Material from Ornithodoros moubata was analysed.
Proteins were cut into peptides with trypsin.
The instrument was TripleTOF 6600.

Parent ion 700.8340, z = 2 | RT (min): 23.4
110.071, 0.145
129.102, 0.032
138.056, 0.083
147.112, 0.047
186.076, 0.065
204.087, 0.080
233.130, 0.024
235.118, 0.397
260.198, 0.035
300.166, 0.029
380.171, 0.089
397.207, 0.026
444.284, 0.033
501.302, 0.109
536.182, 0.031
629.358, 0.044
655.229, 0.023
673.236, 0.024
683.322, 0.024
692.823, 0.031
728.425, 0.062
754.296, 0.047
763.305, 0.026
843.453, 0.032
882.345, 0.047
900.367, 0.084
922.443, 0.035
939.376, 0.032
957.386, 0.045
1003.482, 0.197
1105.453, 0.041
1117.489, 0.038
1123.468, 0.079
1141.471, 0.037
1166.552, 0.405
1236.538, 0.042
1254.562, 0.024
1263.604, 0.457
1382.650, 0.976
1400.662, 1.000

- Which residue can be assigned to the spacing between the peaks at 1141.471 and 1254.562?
  Observed 113.091, residue mass 113.084, matched to leucine or isoleucine (L/I).

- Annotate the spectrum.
  147.11 -> y1, 260.20 -> y2, 444.28 -> y4, 501.30 -> y5, 629.36 -> y6, 728.43 -> y7, 843.45 -> y8, 1003.48 -> y9, 1166.55 -> y10, 1263.60 -> y11, 235.12 -> b2, 673.24 -> b5, 900.37 -> b7, 957.39 -> b8, 1141.47 -> b10, 1254.56 -> b11, 129.10 -> y1-H2O, 380.17 -> b3-H2O, 655.23 -> b5-H2O, 754.30 -> b6-H2O, 882.35 -> b7-H2O, 939.38 -> b8-H2O, 1123.47 -> b10-H2O, 1236.54 -> b11-H2O, 1400.66 -> prec, 536.18 -> int PYC(cam)D, 763.31 -> int PYC(cam)DVQ, 110.07 -> imm. H

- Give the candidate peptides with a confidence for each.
  HPYC(cam)DVQGPSIK
Posterior probability: 0.99